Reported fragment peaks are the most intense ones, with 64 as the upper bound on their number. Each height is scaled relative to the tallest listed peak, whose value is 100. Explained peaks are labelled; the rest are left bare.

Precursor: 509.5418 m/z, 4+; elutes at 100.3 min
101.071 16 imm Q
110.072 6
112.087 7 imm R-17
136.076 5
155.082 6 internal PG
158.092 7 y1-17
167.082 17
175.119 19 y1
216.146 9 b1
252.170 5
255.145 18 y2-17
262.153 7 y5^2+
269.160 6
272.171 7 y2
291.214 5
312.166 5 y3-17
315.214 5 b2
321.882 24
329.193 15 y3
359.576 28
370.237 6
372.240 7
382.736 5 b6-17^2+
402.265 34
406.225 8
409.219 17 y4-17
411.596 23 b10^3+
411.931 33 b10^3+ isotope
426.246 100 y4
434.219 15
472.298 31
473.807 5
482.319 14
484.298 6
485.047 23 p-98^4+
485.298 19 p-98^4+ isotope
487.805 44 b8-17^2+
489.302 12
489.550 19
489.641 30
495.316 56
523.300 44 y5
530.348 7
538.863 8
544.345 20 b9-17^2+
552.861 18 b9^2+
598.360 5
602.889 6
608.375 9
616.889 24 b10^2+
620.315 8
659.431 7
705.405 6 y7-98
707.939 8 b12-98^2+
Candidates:
- [iTRAQ4plex]-AVPGRRPILQLS[Phospho]PPGPR (prob. 99%)
PTMs: an iTRAQ 4-plex tag on the N-terminus and phosphorylation on S12; Formula: C85[13C]3H152N28[15N]O24P; Theoretical neutral mass: 2034.1374 Da; Bonds covered: 9 of 16; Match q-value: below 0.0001; Protein: Formin-binding protein 4 (Fnbp4, Q6ZQ03); Organism: Mus musculus; Precursor neutral mass: 2034.138 Da

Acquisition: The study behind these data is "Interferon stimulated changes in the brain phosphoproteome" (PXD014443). The sample under study is from Mus musculus. The sample: material: primary astrocytes; extract: singly phosphorylated peptides; fraction: 2. Digestion protease: trypsin. The mass spectrometer was Q Exactive.